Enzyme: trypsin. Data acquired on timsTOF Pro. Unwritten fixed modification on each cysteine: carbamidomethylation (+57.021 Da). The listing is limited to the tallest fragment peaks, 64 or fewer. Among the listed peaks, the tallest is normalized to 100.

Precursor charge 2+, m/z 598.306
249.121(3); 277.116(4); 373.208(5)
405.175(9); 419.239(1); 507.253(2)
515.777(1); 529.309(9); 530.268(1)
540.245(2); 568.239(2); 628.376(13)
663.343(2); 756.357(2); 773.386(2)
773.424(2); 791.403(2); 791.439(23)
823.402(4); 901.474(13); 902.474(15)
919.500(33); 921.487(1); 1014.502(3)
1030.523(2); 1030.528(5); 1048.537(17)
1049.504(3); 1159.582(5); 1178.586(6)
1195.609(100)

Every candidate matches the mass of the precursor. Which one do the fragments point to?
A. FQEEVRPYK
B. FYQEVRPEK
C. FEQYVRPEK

Candidate C, FEQYVRPEK.

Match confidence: very high
Fragment annotation:
249.12,a2+
277.12,b2+
373.21,y3+
405.18,b3+
419.24,YVR internal
515.78,y8-H2O++
529.31,y4+
540.25,a4+
568.24,b4+
628.38,y5+
773.42,y6-H2O+
791.44,y6+
823.40,b6+
901.47,y7-H2O+
902.47,y7-NH3+
919.50,y7+
1030.53,y8-H2O+
1048.54,y8+
1049.50,b8+
1195.61,precursor+